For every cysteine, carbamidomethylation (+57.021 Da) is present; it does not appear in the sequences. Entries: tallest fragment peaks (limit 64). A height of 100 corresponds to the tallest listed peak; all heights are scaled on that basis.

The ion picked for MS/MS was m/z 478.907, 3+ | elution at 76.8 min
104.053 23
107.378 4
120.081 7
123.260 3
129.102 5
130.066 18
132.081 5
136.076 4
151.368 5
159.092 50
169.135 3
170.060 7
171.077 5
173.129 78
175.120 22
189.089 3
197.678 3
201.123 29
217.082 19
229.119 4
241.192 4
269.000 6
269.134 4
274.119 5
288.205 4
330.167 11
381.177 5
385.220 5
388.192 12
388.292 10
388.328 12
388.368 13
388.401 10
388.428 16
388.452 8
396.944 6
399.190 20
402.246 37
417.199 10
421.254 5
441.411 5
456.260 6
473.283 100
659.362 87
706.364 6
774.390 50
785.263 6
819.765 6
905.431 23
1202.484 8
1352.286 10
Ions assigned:
ion	m/z
y(1)	175.12
y(2)	288.21
y(3)	402.25
y(4)	473.28
y(5)	659.36
y(6)	774.39
y(7)	905.43
b(2)	201.12
b(4)	417.20
y(3)-NH3	385.22
y(4)-NH3	456.26
b(4)-H2O	399.19
a(2)	173.13
int. TD-CO	189.09
int. TD	217.08
int. DL	229.12
int. ITD	330.17
immonium M	104.05
immonium W	159.09
Putative peptide: SITDLMDWANLR
Confidence: near certain
Runners-up: n/a
Modified residues: none
Bonds covered: 9 of 11
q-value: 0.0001
Neutral mass: 1433.699 Da
Order not shown by the fragments: S1-I2, T3-D4

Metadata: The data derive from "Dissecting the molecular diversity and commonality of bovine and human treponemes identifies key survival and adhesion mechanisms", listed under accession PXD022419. The protease here was trypsin. What were the spectra measured on? Q Exactive.